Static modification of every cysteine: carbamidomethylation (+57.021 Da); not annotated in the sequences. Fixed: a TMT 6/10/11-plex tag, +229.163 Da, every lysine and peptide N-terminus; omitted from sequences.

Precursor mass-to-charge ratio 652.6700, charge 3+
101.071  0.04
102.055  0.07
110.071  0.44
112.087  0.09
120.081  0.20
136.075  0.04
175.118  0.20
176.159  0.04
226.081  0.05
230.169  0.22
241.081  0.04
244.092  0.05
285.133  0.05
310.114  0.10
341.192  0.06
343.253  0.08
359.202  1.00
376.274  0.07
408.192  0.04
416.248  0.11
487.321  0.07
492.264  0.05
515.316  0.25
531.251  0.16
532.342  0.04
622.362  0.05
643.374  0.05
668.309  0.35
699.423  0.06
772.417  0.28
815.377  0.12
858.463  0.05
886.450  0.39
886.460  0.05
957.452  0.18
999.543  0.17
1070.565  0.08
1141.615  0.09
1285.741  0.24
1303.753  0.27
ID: WVQENIAAFHGDPSR (0.99)
Chemical formula: C85[13C]4H131N24[15N]O25
Calculated monoisotopic mass: 1954.9852 Da
Precursor mass error: +1.5 ppm
Explained intensity: 76%
Cleavages seen: 11 of 14
From protein: Bile salt-activated lipase (NEMVEDRAFT_v1g241380, A7RXL6)
Location: 198-212
Species: Nematostella vectensis
Measured neutral mass: 1954.988 Da
Explained peaks:
m/z 359.202: y3
m/z 110.071: Imm-H
m/z 668.309: y6
m/z 772.417: b4
m/z 515.316: b2
m/z 230.169: cleaved tag
m/z 175.118: y1
m/z 120.081: Imm-F
m/z 957.452: y9
m/z 999.543: b6
m/z 531.251: y5
m/z 815.377: y7
m/z 416.248: b1
m/z 310.114: int(HGD)
m/z 112.087: Imm-R-17
m/z 1141.615: b8
m/z 102.055: Imm-E
m/z 487.321: a2
m/z 341.192: y3-18
m/z 244.092: int(EN)
m/z 285.133: int(FH)
m/z 643.374: b3
m/z 886.460: b5
m/z 858.463: a5
m/z 226.081: int(EN-18)
m/z 101.071: Imm-Q
m/z 408.192: y7^2

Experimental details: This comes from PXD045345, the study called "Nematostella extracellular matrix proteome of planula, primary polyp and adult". The sample was sourced from Nematostella vectensis. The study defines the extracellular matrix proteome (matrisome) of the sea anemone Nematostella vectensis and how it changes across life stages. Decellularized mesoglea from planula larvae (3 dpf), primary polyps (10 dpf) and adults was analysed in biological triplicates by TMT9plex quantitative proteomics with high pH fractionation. Sample details: material: decellularized mesoglea (extracellular matrix). Proteolysis was carried out with trypsin. The data come from Q Exactive.